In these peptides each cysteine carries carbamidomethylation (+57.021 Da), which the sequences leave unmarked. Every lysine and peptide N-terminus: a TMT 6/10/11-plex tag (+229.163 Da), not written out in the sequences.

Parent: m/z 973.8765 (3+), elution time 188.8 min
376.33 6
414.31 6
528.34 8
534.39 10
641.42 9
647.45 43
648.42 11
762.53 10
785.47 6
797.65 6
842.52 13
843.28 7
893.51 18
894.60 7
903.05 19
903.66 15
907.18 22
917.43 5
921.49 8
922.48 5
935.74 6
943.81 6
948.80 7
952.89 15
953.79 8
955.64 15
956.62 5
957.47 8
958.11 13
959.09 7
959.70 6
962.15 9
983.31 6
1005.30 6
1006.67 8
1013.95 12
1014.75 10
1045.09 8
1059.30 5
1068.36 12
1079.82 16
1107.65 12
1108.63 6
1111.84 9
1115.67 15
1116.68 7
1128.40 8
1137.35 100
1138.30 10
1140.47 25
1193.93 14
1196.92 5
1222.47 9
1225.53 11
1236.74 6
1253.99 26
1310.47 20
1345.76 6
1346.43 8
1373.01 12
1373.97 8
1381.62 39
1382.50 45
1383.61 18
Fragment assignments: y(1) = 376.33, y(3) = 534.39, y(4) = 647.45, y(5) = 762.53, y(6) = 893.51, y(7) = 1006.67, y(8) = 1107.65, y(9) = 1236.74, y(10)²⁺ = 797.65, y(12)²⁺ = 903.05, y(13)²⁺ = 983.31, y(15)²⁺ = 1068.36, y(16)²⁺ = 1111.84, y(17)²⁺ = 1140.47, y(18)²⁺ = 1196.92, y(19)²⁺ = 1225.53, y(20)²⁺ = 1253.99, y(21)²⁺ = 1310.47, b(2) = 414.31, b(4) = 528.34, b(5) = 641.42, b(7) = 785.47, b(9) = 955.64, b(10) = 1115.67, b(14)²⁺ = 907.18, b(15)²⁺ = 957.47, b(16)²⁺ = 1013.95, b(17)²⁺ = 1079.82, b(18)²⁺ = 1137.35, b(19)²⁺ = 1193.93, b(20)²⁺ = 1222.47, y(15)-H2O²⁺ = 1059.30, b(8) or b(13)²⁺ = 842.52, y(4) iso1 = 648.42, y(6) iso1 = 894.60, b(9) iso1 = 956.62, y(8) iso1 = 1108.63, b(10) iso1 = 1116.68
Possible identities:
1. ALGGLGSGICPNKETLMDLGTK (99%)
Modifications: only the fixed ones | Chemical formula: C118[13C]12H222N29[15N]3O38S2 | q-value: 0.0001 | Observed mass: 2918.608 Da

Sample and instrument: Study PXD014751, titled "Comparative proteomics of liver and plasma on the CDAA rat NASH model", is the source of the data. The sample material stems from Rattus norvegicus. Liver homogenised, or plasma depleted of six abundant proteins; SDS denaturation, TCEP/iodoacetamide, acetone precipitation, trypsin/LysC digest, TMT labelling, high-pH reversed-phase fractionation into 8 fractions; nanoLC C18 75 cm, Orbitrap Fusion Lumos SPS-MS3. Protease: trypsin. Spectra were acquired by CID fragmentation; the instrument was Orbitrap Fusion Lumos. Fragments were measured at unit resolution, so match them within 0.5 m/z.